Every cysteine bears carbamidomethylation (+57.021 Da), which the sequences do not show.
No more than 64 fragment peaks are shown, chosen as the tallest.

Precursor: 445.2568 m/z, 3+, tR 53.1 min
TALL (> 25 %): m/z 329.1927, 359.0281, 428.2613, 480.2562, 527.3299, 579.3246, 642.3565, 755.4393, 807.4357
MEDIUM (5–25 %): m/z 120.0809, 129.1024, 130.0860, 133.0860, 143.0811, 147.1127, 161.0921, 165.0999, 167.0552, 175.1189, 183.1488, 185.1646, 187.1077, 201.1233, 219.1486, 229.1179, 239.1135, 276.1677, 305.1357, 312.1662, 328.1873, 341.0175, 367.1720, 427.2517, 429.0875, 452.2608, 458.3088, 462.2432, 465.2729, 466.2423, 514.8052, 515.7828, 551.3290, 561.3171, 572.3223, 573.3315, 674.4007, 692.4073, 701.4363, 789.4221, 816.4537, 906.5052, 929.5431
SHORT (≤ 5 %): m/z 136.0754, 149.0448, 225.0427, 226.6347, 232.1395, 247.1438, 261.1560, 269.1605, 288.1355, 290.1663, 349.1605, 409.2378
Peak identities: 175.12 = y1, 232.14 = y2, 329.19 = y3, 165.10 = y3²⁺, 428.26 = y4, 527.33 = y5, 642.36 = y6, 755.44 = y7, 239.11 = b2, 367.17 = b3, 480.26 = b4, 579.32 = b5, 290.17 = b5²⁺, 692.41 = b6, 807.44 = b7, 906.51 = b8, 312.17 = y3-NH3, 349.16 = b3-H2O, 462.24 = b4-H2O, 561.32 = b5-H2O, 674.40 = b6-H2O, 789.42 = b7-H2O, 452.26 = a4, 551.33 = a5, 201.12 = LD-CO internal, 229.12 = LD internal, 328.19 = VLD internal, 427.25 = VLDV internal
Sequence: HTQLVLDVVPGR
Confidence in the match: confident, 99%
Molecular formula: C59H100N18O17 | Theoretical neutral mass: 1332.7514 Da | Explained intensity: 64% | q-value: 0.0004 | Observed mass: 1332.749 Da

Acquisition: Enzyme used for proteolysis: trypsin. Mass spectrometer Q Exactive, fragmentation HCD.